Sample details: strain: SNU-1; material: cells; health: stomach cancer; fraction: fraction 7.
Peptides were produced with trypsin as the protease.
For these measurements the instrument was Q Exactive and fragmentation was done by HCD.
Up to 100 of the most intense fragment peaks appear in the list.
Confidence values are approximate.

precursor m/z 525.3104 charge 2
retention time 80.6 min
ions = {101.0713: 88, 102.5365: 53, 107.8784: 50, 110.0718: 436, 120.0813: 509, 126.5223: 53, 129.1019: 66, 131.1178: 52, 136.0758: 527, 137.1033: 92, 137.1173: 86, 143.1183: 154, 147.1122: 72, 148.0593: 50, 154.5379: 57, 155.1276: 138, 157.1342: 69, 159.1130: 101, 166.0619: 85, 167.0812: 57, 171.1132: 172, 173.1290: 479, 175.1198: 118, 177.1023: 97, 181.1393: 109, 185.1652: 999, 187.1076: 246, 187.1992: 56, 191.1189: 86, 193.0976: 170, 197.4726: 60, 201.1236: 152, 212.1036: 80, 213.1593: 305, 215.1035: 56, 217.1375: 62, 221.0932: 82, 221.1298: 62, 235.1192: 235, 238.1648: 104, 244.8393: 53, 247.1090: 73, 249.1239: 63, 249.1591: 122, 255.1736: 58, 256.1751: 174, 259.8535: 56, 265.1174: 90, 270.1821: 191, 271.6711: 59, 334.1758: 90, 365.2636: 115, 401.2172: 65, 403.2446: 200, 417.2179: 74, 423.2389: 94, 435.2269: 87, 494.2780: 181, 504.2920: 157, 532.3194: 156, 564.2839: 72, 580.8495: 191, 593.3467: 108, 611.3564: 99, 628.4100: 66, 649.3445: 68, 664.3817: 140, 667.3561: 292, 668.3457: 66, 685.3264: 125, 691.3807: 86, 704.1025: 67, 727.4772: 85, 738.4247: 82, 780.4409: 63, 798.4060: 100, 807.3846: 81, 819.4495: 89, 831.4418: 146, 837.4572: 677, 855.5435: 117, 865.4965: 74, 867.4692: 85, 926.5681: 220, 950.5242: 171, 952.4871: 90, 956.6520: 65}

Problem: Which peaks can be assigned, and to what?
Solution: [(155.1276, "y1"), (256.1751, "y2"), (403.2446, "y3"), (504.2920, "y4"), (667.3561, "y5"), (780.4409, "y6"), (837.4572, "y7"), (213.1593, "b2"), (270.1821, "b3"), (137.1173, "y1-H2O"), (238.1648, "y2-H2O"), (649.3445, "y5-H2O"), (819.4495, "y7-H2O"), (185.1652, "a2"), (334.1758, "internal-GIY"), (435.2269, "internal-GIYT"), (120.0813, "immonium F"), (136.0758, "immonium Y")]

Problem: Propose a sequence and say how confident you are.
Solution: VLGIYTFTK[Label:13C(6)15N(2)], 99%

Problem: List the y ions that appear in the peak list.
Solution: y1, y2, y3, y4, y5, y6 and y7.

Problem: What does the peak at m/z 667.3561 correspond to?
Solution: Peak at m/z 667.3561, assigned y5: the last 5 residues (YTFTK), charge 1+.

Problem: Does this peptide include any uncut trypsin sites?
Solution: Zero missed sites.

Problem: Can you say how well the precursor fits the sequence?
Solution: Theory gives m/z 525.3097; the error is then +1.3 ppm.